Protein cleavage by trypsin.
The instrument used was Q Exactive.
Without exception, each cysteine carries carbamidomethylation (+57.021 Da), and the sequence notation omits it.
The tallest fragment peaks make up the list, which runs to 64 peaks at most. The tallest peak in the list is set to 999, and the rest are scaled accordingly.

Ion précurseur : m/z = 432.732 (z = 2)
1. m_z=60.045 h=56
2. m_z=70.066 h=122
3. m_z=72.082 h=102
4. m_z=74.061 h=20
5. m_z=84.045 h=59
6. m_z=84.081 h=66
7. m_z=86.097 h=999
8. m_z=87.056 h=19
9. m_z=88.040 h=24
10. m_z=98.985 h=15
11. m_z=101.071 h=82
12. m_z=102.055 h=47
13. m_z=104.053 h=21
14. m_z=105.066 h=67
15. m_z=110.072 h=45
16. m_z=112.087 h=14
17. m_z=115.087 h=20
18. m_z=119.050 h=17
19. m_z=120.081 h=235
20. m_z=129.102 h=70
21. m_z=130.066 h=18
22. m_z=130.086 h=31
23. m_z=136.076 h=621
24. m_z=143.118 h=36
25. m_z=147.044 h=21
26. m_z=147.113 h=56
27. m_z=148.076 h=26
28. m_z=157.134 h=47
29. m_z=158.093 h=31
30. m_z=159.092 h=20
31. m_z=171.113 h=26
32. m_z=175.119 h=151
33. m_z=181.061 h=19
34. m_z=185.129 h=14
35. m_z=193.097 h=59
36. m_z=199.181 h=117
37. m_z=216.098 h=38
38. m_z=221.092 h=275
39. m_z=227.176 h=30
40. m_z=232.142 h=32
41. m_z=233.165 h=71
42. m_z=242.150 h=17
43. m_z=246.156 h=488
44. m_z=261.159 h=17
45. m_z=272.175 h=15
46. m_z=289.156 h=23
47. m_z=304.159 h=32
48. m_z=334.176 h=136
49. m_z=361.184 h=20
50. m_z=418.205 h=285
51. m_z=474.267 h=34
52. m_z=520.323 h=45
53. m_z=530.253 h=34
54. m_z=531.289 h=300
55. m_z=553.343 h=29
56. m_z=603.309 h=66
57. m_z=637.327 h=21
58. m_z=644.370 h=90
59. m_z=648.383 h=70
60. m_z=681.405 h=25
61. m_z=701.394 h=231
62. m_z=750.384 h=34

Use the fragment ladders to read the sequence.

The precursor, m/z 432.732 with charge state 2+, has neutral mass 863.449 Da.

Take water plus a proton (19.018) as the start and read the y series from the C-terminus:
y1 175.119: +156.101 = R
y2 246.156: +71.037 = A
y3 361.184: +115.028 = D
y4 418.205: +57.021 = G
y5 531.289: +113.084 = L/I
y6 644.370: +113.081 = L/I
y7 701.394: +57.024 = G
What remains between the final y ion and the whole peptide (MH+)? 163.06 = Y

b series, read from the N-terminus, starting from a proton (1.007):
b2 221.092: +220.085 = a gap (could be G + Y, in either order)
b3 334.176: +113.084 = L/I

The match is YGLIGDAR (calculated mass 863.450 Da). The ladders do not distinguish L from I.

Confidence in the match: 99%
Assigned peaks:
86.097	immonium L/I
136.076	immonium Y
246.156	y2
531.289	y5
418.205	y4
221.092	b2
701.394	y7
175.119	y1
334.176	b3
199.181	int(LI-CO)
644.370	y6
193.097	a2
143.118	int(GL-CO)
158.093	y1-NH3
227.176	int(LI)
171.113	int(GL)
88.040	immonium D
361.184	y3
112.087	immonium R-NH3